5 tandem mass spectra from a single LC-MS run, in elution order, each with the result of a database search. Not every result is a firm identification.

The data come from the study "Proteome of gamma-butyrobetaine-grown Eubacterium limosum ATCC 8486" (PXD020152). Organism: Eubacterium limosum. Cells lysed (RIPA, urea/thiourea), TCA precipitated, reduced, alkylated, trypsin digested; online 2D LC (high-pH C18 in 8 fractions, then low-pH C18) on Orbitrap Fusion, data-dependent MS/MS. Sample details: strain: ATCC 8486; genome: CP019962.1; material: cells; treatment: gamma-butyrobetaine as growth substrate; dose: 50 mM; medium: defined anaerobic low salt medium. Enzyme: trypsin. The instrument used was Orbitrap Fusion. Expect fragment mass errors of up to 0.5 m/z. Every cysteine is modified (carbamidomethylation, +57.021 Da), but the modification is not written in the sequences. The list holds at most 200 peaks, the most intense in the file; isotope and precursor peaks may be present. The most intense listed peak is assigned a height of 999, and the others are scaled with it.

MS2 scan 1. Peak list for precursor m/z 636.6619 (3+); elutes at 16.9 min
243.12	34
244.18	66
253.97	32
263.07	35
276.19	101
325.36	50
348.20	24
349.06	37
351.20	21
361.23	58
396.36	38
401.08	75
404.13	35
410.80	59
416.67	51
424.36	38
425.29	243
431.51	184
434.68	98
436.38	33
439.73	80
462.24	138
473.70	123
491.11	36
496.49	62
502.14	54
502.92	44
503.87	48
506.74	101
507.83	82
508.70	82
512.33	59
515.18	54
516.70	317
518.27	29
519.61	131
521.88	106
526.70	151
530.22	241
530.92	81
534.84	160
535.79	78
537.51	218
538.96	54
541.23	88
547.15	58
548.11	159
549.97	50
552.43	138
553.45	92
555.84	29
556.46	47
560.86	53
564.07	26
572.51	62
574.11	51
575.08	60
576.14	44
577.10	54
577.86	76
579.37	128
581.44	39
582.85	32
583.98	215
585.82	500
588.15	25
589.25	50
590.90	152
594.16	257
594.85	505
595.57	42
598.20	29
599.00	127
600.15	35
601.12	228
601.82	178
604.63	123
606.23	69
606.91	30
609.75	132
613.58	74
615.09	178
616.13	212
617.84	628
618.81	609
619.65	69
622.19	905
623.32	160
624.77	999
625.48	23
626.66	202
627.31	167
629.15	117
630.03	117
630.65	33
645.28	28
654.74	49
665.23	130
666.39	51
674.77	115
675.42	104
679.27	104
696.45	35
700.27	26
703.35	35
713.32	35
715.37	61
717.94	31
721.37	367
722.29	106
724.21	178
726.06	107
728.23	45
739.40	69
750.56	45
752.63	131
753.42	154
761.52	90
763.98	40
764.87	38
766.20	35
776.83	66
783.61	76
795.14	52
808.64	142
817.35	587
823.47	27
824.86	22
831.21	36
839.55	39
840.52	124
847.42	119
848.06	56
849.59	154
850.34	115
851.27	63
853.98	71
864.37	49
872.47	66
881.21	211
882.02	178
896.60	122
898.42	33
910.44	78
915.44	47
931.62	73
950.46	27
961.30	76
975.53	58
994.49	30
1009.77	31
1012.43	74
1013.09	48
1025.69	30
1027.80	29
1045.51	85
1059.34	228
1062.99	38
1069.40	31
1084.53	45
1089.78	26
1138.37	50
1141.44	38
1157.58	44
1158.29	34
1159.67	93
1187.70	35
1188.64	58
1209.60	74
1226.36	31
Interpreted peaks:
* 276.19 = y2
* 462.24 = y3
* 622.19 = y4
* 721.37 = y5
* 1012.43 = y7
* 506.74 = y7²⁺
* 1069.40 = y8
* 552.43 = b5
* 665.23 = b6
* 839.55 = b8
* 896.60 = b9
* 1059.34 = b10
* 530.22 = b10²⁺
* 1187.70 = b11
* 817.35 = b14²⁺
* 425.29 = y6²⁺ or a4
* 585.82 = b11-NH3²⁺ or b11-H2O²⁺
* 623.32 = y4+i
* 666.39 = b6+i
* 722.29 = y5+i
Candidate: KPNLVISSGYQVCWEK - 0.99
Calculated mass: 1906.9611 Da | Cleavages seen: 9 of 15

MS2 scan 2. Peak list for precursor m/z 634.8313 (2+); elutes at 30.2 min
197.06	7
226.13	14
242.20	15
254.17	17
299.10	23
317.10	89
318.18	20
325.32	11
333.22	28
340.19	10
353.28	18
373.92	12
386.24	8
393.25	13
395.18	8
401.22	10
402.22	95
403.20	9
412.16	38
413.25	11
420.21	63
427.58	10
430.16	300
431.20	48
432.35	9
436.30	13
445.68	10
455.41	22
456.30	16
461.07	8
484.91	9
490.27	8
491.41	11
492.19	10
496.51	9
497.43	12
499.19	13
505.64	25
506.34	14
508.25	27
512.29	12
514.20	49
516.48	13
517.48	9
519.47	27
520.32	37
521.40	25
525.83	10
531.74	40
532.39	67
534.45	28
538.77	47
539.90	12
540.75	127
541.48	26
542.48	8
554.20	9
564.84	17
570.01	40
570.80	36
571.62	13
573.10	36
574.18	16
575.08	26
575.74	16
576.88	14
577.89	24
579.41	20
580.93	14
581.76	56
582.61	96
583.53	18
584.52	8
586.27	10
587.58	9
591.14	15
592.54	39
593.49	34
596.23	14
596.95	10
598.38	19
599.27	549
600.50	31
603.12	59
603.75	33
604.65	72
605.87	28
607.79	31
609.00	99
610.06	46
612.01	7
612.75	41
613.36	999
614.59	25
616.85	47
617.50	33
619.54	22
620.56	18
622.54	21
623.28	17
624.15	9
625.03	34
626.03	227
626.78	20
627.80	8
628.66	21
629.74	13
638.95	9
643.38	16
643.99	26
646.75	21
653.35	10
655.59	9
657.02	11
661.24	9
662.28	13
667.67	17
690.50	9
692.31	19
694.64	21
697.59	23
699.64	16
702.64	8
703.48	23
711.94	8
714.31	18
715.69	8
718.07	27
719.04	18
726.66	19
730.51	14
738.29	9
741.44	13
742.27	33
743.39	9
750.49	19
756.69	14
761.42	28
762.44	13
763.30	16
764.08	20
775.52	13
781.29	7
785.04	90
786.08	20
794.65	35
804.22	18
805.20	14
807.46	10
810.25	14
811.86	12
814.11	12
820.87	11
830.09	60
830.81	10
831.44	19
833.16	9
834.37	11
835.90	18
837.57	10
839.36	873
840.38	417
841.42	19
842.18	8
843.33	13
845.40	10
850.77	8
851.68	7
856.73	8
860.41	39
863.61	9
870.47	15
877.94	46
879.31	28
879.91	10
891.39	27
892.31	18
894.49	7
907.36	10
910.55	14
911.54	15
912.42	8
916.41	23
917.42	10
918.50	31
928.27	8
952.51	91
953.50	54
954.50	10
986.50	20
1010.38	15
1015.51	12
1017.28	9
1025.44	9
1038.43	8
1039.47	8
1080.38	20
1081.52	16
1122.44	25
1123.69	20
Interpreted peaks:
* 508.25 = y4
* 579.41 = y5
* 742.27 = y6
* 839.36 = y7
* 952.51 = y8
* 540.75 = y9²⁺
* 317.10 = b3
* 430.16 = b4
* 761.42 = b7
* 1122.44 = b10
* 299.10 = b3-H2O
* 412.16 = b4-H2O
* 402.22 = a4
* 626.03 = parent-H2O²⁺
* 413.25 = b4-H2O+i
* 431.20 = b4+i
* 743.39 = y6+i
* 762.44 = b7+i
* 840.38 = y7+i
* 953.50 = y8+i
Candidate: TSQIPYADFVK - 0.99
Calculated mass: 1267.6449 Da | Cleavages seen: 7 of 10

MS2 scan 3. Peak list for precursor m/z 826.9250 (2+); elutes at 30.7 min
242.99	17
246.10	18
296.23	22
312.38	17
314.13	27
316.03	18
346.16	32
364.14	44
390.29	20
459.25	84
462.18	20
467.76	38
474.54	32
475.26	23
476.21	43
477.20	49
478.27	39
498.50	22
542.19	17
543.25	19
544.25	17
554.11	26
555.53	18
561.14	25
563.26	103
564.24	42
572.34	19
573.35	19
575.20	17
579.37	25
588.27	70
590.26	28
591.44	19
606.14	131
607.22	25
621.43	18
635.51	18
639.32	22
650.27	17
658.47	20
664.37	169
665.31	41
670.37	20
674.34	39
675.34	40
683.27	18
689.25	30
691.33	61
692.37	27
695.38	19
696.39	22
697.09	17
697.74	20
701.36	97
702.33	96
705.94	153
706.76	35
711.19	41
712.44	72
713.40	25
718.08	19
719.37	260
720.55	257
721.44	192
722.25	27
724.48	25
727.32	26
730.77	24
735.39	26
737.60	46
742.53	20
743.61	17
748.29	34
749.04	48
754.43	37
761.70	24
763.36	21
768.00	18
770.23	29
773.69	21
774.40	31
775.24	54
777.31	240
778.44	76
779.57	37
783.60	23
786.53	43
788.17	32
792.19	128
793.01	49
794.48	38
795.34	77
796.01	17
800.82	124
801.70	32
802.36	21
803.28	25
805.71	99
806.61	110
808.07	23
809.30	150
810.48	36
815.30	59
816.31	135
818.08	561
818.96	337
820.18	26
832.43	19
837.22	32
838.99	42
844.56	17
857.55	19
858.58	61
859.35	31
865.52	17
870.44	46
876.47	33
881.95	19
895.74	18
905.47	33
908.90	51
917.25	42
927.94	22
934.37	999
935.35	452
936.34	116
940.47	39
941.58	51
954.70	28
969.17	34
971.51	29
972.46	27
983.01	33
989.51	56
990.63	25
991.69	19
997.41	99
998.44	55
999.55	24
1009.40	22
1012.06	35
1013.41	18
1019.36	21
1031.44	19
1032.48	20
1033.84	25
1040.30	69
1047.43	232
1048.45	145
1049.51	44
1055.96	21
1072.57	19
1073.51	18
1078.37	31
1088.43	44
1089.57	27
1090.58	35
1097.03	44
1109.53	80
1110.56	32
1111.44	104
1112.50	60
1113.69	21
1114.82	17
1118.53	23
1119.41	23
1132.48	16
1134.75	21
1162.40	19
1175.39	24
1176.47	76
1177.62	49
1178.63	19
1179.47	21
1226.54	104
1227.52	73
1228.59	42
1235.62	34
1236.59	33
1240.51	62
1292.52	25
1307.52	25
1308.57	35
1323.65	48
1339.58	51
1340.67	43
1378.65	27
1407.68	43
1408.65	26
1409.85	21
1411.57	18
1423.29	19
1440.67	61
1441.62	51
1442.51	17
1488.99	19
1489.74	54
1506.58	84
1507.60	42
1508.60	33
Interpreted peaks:
* 476.21 = y4
* 563.26 = y5
* 664.37 = y6
* 940.47 = y8
* 997.41 = y9
* 1111.44 = y10
* 1226.54 = y11
* 1339.58 = y12
* 1440.67 = y13
* 314.13 = b3
* 876.47 = b8
* 989.51 = b9
* 1090.58 = b10
* 1292.52 = b12
* 1407.68 = b13
* 1506.58 = b14
* 459.25 = y4-NH3
* 296.23 = b3-H2O
* 639.32 = b6-NH3
* 971.51 = b9-H2O
* 777.31 = y7 or y14²⁺
* 818.08 = parent-H2O²⁺
* 564.24 = y5+i
* 665.31 = y6+i
* 990.63 = b9+i
* 998.44 = y9+i
* 1112.50 = y10+i
* 1227.52 = y11+i
* 1340.67 = y12+i
* 1408.65 = b13+i
* 1441.62 = y13+i
* 1507.60 = b14+i
Candidate: VLTLDNGYLTSDDVK - 0.99
Calculated mass: 1651.8305 Da | Cleavages seen: 13 of 14 | From protein: Cell division ATP-binding protein FtsE (ftsE, A0AAC9QW66)

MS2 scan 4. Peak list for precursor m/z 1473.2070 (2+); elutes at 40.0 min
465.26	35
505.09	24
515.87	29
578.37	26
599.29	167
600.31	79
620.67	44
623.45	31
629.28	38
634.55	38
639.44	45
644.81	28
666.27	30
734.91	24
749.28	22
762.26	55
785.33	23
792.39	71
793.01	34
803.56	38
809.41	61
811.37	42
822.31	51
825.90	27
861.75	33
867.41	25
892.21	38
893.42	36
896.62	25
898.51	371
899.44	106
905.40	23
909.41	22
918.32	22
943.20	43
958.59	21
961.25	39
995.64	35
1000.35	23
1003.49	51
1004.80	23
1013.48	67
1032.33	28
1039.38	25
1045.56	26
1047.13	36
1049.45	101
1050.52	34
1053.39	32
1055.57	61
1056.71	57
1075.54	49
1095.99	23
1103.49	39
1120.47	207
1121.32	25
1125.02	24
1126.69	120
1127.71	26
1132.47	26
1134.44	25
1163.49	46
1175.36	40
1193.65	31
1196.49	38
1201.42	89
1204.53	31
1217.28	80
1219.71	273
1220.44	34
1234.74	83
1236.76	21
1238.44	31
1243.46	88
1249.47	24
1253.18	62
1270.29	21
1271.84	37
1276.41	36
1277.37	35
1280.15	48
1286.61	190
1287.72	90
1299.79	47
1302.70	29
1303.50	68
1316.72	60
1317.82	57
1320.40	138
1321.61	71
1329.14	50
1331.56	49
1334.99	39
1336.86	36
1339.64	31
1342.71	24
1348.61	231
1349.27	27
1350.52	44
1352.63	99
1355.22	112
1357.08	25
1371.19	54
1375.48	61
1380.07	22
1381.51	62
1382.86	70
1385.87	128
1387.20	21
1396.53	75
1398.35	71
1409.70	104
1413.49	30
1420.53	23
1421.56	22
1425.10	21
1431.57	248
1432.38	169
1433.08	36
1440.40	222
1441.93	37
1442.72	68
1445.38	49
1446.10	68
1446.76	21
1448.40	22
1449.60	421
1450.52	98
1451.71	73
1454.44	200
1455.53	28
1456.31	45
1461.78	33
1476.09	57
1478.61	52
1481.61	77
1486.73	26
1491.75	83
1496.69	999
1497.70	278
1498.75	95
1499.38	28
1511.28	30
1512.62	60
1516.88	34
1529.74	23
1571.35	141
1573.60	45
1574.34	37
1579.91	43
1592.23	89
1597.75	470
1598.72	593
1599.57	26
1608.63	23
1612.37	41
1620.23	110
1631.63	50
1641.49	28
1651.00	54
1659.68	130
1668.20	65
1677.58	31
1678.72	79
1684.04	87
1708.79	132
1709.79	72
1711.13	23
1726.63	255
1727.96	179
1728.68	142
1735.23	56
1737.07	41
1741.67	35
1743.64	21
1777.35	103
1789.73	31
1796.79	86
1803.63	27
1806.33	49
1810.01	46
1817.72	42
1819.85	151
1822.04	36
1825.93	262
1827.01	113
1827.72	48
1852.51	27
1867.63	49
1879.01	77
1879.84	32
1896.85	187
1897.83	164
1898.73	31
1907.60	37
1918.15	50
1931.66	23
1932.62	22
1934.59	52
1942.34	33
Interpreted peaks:
* 599.29 = y5
* 811.37 = y7
* 898.51 = y8
* 1013.48 = y9
* 1126.69 = y10
* 1286.61 = y11
* 1496.69 = y13
* 1597.75 = y14
* 1825.93 = y16
* 1896.85 = y17
* 792.39 = b6
* 1049.45 = b8
* 1120.47 = b9
* 1219.71 = b10
* 1348.61 = b11
* 1449.60 = b12
* 1659.68 = b14
* 1819.85 = b15
* 1708.79 = y15-H2O
* 1032.33 = b8-NH3
* 1103.49 = b9-NH3
* 1201.42 = b10-H2O
* 1331.56 = b11-NH3
* 1431.57 = b12-H2O
* 600.31 = y5+i
* 899.44 = y8+i
* 1050.52 = b8+i
* 1121.32 = b9+i
* 1127.71 = y10+i
* 1287.72 = y11+i
* 1432.38 = b12-H2O+i
* 1450.52 = b12+i
* 1497.70 = y13+i
* 1827.01 = y16+i
* 1897.83 = y17+i
Candidate: WMM[Oxidation]DIVQEAVETPLCIDSPDPEILK - 0.50 or WM[Oxidation]MDIVQEAVETPLCIDSPDPEILK - 0.40
From protein: Methylcorrinoid:tetrahydrofolate methyltransferase (mtqA, P0DX08)

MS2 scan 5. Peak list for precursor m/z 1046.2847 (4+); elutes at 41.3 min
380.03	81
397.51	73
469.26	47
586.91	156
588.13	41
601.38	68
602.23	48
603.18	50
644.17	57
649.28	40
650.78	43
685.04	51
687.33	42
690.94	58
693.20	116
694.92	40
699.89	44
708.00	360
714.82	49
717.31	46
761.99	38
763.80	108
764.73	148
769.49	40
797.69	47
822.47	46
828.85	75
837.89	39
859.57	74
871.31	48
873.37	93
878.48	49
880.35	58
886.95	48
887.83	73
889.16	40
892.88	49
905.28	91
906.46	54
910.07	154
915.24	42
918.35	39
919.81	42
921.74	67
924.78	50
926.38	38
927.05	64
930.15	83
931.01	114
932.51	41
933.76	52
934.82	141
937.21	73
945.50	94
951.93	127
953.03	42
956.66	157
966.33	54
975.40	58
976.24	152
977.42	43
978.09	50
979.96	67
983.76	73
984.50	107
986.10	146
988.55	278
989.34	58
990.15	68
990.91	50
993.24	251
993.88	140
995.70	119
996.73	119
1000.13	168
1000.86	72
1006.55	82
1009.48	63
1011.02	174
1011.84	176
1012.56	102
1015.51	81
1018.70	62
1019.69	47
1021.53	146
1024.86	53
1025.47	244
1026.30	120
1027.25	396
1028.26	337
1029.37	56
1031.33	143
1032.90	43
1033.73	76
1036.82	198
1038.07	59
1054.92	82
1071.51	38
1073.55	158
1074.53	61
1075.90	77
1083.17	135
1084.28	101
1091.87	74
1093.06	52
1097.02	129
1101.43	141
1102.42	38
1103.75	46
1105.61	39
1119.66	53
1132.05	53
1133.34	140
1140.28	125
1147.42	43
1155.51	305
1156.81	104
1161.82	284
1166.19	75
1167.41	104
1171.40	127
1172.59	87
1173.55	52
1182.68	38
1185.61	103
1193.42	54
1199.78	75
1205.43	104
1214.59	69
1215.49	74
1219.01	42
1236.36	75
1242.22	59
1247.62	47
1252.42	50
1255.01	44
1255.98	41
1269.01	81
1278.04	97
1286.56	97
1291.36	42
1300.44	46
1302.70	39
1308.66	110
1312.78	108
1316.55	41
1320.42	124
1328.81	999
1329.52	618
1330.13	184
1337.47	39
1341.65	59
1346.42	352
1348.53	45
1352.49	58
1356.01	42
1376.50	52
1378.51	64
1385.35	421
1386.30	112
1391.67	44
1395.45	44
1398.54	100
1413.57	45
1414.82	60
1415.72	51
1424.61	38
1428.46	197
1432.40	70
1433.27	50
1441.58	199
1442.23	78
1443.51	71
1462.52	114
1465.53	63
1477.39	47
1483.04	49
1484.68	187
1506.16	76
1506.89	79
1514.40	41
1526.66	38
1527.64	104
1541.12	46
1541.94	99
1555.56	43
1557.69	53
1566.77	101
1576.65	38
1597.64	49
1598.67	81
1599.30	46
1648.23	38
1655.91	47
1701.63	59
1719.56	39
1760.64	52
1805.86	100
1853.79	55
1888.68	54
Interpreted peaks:
* 873.37 = y8
* 988.55 = y9
* 1101.43 = y10
* 1214.59 = y11
* 931.01 = y17²⁺
* 995.70 = y18²⁺
* 1328.81 = y24²⁺
* 1385.35 = y25²⁺
* 601.38 = b5
* 1073.55 = b9
* 586.91 = b10²⁺
* 1097.02 = b19²⁺
* 1161.82 = b20²⁺
* 1205.43 = b21²⁺
* 1320.42 = b23²⁺
* 1428.46 = b25²⁺
* 1484.68 = b26²⁺
* 1805.86 = b32²⁺
* 1155.51 = b10-NH3
* 1074.53 = b9+i
* 1102.42 = y10+i
Candidate: KPVEFEDVEVQILPDEVLLESDDSEIIIDQGDLEAIK - 0.99
Calculated mass: 4181.1043 Da | Cleavages seen: 15 of 36